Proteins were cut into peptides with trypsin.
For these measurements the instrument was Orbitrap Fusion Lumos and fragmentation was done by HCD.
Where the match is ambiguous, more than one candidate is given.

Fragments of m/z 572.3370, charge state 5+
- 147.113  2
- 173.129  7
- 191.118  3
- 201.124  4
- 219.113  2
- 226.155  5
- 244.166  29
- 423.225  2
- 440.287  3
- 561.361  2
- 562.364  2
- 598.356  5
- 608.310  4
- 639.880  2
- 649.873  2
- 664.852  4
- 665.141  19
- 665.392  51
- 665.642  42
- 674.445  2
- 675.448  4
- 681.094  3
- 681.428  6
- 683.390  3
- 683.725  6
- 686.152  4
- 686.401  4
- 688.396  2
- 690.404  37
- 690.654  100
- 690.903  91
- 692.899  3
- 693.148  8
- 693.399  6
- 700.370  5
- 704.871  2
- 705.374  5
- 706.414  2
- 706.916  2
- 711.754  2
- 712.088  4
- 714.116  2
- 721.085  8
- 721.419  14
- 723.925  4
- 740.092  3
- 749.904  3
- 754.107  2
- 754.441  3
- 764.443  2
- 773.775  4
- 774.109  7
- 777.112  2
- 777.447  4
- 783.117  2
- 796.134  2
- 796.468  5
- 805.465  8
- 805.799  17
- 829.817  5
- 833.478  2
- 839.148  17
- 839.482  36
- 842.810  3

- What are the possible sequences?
  VTGRC(+57.02)GSVLVRLIPAPRGTGIVSAPVPK
Confidence in the match: confident
Could also be: none

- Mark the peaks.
  y1 (147.113), a2 (173.129), b2 (201.124), y2-H2O (226.155), y2 (244.166), y4 (440.287), y6 (598.356), y13^2 (639.880), b12^2 (649.873), y20^3 (681.094), y20^3 isotope (681.428), b20^3 (683.390), b20^3 isotope (683.725), b13^2 (706.414), b13^2 isotope (706.916), y21^3 (714.116), b21^3 (721.085), b21^3 isotope (721.419), y15^2 (723.925), b22^3 (754.107), b22^3 isotope (754.441), b23^3 (783.117), b25^3 (839.148), b25^3 isotope (839.482)

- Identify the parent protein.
  Small ribosomal subunit protein uS5 (RPS2, P15880, Homo sapiens), residues 184 to 211 (not unique: other genes encoding it, 1).

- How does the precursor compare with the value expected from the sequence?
  m/z (calc) = 572.3370; error = +0.1 ppm.

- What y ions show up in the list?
  y1, y2, y4, y6, y13, y15, y20 and y21.